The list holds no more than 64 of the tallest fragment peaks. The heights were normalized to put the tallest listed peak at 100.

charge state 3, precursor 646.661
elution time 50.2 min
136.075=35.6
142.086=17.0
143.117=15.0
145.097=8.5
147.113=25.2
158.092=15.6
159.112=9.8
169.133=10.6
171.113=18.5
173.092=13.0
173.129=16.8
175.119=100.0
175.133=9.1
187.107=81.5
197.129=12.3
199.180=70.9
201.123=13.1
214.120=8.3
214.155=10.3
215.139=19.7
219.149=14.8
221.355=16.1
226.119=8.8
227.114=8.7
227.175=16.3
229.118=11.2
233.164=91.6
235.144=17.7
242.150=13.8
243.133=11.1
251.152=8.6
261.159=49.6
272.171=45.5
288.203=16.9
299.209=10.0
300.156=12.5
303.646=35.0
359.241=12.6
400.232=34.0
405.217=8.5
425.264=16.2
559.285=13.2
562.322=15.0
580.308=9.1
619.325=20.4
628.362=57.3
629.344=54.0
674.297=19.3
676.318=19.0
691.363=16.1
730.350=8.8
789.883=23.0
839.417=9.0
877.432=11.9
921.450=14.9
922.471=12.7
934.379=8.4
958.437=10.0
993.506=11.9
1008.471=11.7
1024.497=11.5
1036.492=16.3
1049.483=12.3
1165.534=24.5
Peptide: IFVGGIK[Carboxymethyl]EDTEEHHLR
Estimated confidence: very low, 35%
Other contenders: LFVGGIK[Carboxymethyl]EDTEEHHLR [very low, 35%]; anything else [very low, 30%]
These differ only by I and L, which have the same mass.
Explained peaks, assuming the first: 175.119 [y1] | 233.164 [a2] | 261.159 [b2] | 1165.534 [y9] | 789.883 [y13++] | 676.318 [y10++] | 288.203 [y2] | 1036.492 [y8] | 425.264 [y3] | 691.363 [y5] | 158.092 [y1-NH3] | 562.322 [y4] | 921.450 [y7] | 839.417 [y14++] | 214.120 [VGG internal]

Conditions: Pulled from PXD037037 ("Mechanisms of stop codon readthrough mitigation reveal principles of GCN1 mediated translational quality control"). Organisms in this study: Caenorhabditis elegans and Homo sapiens. Proteins were proteolysed with trypsin. The spectra come from Q Exactive HF, and fragmentation was by HCD.